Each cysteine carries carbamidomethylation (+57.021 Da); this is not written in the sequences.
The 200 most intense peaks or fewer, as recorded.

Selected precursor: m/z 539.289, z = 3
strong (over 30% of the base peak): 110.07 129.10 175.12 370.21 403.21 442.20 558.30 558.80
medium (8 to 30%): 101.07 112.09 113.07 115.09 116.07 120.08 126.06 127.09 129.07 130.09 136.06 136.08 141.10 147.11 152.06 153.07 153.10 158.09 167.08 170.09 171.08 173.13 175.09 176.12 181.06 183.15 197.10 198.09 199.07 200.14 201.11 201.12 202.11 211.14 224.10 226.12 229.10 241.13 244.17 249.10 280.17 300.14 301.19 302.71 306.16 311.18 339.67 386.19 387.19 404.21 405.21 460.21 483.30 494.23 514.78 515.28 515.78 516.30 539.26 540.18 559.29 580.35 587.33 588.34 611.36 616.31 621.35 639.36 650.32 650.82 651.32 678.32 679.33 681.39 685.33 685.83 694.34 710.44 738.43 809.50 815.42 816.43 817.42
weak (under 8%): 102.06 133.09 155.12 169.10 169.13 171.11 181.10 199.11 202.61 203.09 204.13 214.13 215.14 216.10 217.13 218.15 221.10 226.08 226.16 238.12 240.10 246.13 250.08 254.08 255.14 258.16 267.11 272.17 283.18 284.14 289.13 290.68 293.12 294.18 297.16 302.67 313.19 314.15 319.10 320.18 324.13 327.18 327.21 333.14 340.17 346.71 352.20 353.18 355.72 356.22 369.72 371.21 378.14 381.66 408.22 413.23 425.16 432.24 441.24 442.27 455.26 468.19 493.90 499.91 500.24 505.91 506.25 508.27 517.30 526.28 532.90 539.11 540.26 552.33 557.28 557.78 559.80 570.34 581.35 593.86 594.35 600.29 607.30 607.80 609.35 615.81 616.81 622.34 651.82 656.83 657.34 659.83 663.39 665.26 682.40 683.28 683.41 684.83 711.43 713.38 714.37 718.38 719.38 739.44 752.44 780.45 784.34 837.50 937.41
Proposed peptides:
  LGRPQSVVTPLS(+79.97)PGK (secure)
Modifications: phosphorylation on S12
Explained intensity: 19%
Bond coverage: 10 of 14
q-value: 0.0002
Organism: Neurospora crassa
Precursor neutral mass: 1614.845 Da
Order not shown by the fragments: L1-G2, P4-Q5, P10-L11, S12-P13
Fragment assignments: 101.07 is immonium Q, 112.09 is immonium R-NH3, 129.10 is y1-H2O, 130.09 is y1-NH3, 147.11 is y1, 153.10 is b2-H2O, 171.11 is b2, 204.13 is y2, 226.08 is y4-NH3^2, 283.18 is y3-H2O, 290.68 is y6-H3PO4^2, 311.18 is b6-H2O^2, 320.18 is b6^2, 327.21 is b3, 339.67 is y6^2, 340.17 is y6^2+i, 369.72 is b7^2, 370.21 is y4-H3PO4, 371.21 is y4-H3PO4+i, 468.19 is y4, 483.30 is y5-H3PO4, 552.33 is b5, 580.35 is y6-H3PO4, 581.35 is y6-H3PO4+i, 609.35 is b12-H3PO4^2, 611.36 is a6, 621.35 is b6-H2O, 639.36 is b6, 678.32 is y6, 681.39 is y7-H3PO4, 682.40 is y7-H3PO4+i, 738.43 is b7, 739.44 is b7+i, 809.50 is a8, 837.50 is b8

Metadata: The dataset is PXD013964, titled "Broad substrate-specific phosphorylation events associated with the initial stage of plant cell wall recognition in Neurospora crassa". Sample species: Neurospora crassa. Digestion protease: trypsin. The experiment used Q Exactive as its mass spectrometer.